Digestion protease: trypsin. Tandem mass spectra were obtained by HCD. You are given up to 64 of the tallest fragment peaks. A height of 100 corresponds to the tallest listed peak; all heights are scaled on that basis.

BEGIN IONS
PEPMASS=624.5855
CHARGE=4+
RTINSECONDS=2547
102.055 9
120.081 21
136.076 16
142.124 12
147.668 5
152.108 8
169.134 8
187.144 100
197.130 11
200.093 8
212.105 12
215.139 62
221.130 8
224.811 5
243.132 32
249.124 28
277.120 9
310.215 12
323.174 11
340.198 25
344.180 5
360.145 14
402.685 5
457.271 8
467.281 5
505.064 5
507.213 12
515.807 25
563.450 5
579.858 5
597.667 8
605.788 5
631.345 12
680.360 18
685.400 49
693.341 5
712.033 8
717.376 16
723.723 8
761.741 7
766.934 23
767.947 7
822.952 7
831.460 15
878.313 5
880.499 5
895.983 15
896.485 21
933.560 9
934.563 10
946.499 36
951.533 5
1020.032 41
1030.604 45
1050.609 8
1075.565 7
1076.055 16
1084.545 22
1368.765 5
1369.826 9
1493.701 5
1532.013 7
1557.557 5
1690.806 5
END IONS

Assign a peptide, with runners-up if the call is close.
LTIEFTEEYPNKPPTVRFVSK - 99%

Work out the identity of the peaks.
102.055 [imm E], 120.081 [imm F], 136.076 [imm Y], 187.144 [a2], 197.130 [b2-H2O], 212.105 [internal PN], 215.139 [b2], 221.130 [internal FT-CO], 249.124 [internal FT], 277.120 [internal EF], 310.215 [b3-H2O], 340.198 [internal PNK], 344.180 [internal TIE], 457.271 [b4], 467.281 [y8 2+], 507.213 [internal EFTE], 515.807 [y9 2+], 579.858 [y10 2+], 631.345 [y16 3+], 680.360 [y17 3+], 685.400 [y12 2+], 766.934 [y13 2+], 822.952 [y14-NH3 2+], 831.460 [y14 2+], 895.983 [y15 2+], 896.485 [y15 2+ 13C], 933.560 [y8], 934.563 [y8 13C], 946.499 [y16 2+], 1020.032 [y17 2+], 1030.604 [y9], 1075.565 [y18-H2O 2+], 1076.055 [y18-NH3 2+], 1084.545 [y18 2+]

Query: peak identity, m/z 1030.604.
mz=1030.604; ion=y9; description=the last 9 residues (PPTVRFVSK), charge 1+

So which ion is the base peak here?
The ion a2 accounts for m/z 187.144: the first 2 residues (LT), charge 1+, minus CO.